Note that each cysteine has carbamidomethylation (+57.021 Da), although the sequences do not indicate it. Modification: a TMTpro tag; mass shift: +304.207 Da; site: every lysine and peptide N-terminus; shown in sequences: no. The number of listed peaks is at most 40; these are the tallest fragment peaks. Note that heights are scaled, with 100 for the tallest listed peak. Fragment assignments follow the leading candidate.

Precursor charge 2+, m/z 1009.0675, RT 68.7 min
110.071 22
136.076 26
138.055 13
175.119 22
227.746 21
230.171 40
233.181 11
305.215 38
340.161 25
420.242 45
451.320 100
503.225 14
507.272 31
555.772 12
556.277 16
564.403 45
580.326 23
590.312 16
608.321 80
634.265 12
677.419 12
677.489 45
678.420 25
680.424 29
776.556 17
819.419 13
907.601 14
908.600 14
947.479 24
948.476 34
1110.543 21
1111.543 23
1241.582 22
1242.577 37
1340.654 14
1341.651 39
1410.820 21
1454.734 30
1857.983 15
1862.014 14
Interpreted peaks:
y1 +K	451.320
y2 +I	564.403
y3 +L	677.489
y4 +V	776.556
y5 +M	907.601
b1 +D	420.242
b2 +S	507.272
b3 +T	608.321
b5 +PN	819.419
b6 +Q	947.479
b7 +Y	1110.543
b8 +M	1241.582
b9 +V	1340.654
b3-H2O	590.312
a3	580.326
PNQ internal	340.161
PNQY internal	503.225
PNQYM internal	634.265
imm. Y	136.076
intact tag	305.215
y5 iso1	908.600
b7 iso1	1111.543
Shortlist:
1. DSTPNQYMVLIK [almost certain, 99%]
Mods: only the fixed ones
Precursor mass error: -0.3 ppm
Source protein: BRCA1-associated protein (BRAP, Q7Z569)
Species: Homo sapiens
Order not fixed by the main ion series: P4-N5

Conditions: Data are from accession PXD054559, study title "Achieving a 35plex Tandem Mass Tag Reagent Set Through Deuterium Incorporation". The material is from Homo sapiens. Protease for the digest: trypsin. Fragmentation technique: HCD.